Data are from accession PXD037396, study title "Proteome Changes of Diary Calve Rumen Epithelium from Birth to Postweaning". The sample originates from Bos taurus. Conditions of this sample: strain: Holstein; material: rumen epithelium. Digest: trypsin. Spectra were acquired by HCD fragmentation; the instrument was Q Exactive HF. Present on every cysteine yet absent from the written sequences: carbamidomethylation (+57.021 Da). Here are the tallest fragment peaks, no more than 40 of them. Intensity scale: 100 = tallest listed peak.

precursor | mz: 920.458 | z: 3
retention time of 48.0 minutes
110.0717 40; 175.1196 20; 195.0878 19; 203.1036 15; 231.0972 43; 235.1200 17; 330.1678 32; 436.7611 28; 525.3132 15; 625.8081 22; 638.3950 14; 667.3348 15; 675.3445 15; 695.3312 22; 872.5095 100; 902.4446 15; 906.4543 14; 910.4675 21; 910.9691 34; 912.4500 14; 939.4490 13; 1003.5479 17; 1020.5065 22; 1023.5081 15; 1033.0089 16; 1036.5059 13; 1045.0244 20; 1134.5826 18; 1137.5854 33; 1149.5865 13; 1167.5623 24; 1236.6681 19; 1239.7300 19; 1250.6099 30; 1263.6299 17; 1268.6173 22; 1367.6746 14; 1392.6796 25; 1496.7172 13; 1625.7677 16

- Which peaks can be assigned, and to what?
  m/z 525.3132: y4
m/z 638.3950: y5
m/z 872.5095: y7
m/z 436.7611: y7++
m/z 1003.5479: y8
m/z 1134.5826: y9
m/z 1263.6299: y10
m/z 1392.6796: y11
m/z 1033.0089: y17++
m/z 231.0972: b2
m/z 330.1678: b3
m/z 695.3312: b6
m/z 1020.5065: b9
m/z 1167.5623: b10
m/z 1268.6173: b11
m/z 1367.6746: b12
m/z 1496.7172: b13
m/z 1625.7677: b14
m/z 1250.6099: b21++
m/z 910.9691: y15-H2O++
m/z 625.8081: b11-H2O++
m/z 675.3445: b12-H2O++
m/z 203.1036: a2
m/z 667.3348: a6
m/z 235.1200: int(HP)
m/z 110.0717: Imm-H

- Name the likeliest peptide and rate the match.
  TEVVEHPEVFTVEEMMPHIQHLK
Certainty: confident

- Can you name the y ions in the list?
  y4, y5, y7, y8, y9, y10, y11 and y17.

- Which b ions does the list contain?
  b2, b3, b6, b9, b10, b11, b12, b13, b14 and b21.